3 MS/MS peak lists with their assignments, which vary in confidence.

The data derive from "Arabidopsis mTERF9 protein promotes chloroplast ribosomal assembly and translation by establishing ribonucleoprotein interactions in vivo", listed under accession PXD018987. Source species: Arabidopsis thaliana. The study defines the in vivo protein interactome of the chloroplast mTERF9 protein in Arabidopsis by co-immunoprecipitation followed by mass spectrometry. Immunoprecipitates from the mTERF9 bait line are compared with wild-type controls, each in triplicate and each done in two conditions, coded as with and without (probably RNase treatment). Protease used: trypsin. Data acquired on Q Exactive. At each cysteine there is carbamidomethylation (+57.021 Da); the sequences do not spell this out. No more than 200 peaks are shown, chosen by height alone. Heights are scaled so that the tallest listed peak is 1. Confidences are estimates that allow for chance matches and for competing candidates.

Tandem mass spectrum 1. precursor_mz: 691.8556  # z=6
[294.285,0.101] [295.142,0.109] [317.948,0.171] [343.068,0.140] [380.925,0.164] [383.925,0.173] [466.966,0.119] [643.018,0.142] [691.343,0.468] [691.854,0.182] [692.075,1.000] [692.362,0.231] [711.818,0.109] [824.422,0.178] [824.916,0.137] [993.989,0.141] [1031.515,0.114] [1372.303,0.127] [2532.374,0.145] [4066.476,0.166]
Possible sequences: not identified

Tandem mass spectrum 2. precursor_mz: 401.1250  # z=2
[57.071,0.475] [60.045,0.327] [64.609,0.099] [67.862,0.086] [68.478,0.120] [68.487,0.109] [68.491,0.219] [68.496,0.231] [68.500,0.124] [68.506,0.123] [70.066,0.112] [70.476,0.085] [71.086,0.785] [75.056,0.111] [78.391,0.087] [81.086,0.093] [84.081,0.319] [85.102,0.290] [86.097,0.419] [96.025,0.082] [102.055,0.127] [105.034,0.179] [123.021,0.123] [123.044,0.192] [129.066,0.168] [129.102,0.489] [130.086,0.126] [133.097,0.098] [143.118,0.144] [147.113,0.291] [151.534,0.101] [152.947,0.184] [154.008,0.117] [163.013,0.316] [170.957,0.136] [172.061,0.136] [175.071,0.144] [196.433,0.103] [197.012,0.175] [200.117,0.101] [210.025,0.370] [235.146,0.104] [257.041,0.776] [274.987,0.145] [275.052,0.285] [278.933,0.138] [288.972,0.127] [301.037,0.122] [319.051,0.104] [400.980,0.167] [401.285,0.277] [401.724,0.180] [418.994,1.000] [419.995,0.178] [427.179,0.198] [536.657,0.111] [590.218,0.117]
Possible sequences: not identified

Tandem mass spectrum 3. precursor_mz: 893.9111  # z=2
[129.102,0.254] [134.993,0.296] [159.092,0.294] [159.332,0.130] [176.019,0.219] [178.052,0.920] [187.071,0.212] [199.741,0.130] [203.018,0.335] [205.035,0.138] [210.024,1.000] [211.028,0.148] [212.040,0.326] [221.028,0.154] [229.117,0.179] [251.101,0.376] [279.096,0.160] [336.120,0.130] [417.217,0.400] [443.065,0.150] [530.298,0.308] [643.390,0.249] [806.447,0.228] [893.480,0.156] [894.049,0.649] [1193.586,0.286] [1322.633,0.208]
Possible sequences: {"DYGEESNWYLLQNR": 0.90}
Chemical formula: C79H111N21O27; Monoisotopic mass: 1785.7958 Da; Intensity explained: 33%; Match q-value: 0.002
Fragment ions:
- 417.217: y3 +QNR
- 530.298: y4 +L
- 643.390: y5 +L
- 806.447: y6 +Y
- 1193.586: y9 +SNW
- 1322.633: y10 +E
- 279.096: b2 +DY
- 336.120: b3 +G
- 251.101: a2
- 159.092: Imm-W